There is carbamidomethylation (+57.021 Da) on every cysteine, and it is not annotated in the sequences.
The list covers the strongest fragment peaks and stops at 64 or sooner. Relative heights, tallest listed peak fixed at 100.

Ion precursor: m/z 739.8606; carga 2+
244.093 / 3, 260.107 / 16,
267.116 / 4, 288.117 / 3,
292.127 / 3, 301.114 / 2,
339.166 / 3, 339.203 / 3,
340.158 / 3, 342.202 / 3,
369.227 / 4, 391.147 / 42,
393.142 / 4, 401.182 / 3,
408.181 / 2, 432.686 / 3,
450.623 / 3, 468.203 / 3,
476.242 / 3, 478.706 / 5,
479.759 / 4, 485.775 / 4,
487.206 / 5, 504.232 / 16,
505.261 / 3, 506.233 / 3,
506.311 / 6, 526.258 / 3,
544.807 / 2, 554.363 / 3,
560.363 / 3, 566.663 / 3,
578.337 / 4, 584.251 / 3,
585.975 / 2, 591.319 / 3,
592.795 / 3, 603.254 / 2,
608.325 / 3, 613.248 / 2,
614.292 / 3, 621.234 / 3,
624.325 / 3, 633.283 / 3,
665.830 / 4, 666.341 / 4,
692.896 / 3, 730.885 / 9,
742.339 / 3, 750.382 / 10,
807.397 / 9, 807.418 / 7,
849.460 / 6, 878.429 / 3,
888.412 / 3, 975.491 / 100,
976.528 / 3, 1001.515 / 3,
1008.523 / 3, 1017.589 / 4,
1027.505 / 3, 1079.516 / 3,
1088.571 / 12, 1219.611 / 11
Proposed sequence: MQMLPAGEDFLAR
Match confidence: secure
Could also be: nothing close
Modified residues: none
Elemental formula: C64H103N17O19S2
Theoretical neutral mass: 1477.7058 Da
Error: +0.6 ppm
Explained intensity: 59%
Backbone bonds with an ion: 7 of 12
Protein match: Transcriptional regulator OxyR, hypothetical (BruAb2_0521, Q578J4)
Neutral mass: 1477.707 Da
Residues the ladder does not order: M1-Q2, E8-D9, F10-R13
Peak assignments: 260.11 b2; 339.20 LPAG internal; 391.15 b3; 487.21 b4-NH3; 504.23 b4; 506.31 y4; 584.25 b5-NH3; 665.83 y12-NH3++; 750.38 y6; 807.40 y7; 878.43 y8; 975.49 y9; 1088.57 y10; 1219.61 y11

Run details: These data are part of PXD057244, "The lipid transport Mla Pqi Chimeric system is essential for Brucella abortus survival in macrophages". Sample source (organism): Brucella abortus. Experimental condition: material: cell lysate; extract: Strep-tag affinity pull-down of MpcA (MagStrep XT beads). The protein sample was treated with trypsin for digestion. The instrument used was timsTOF Pro.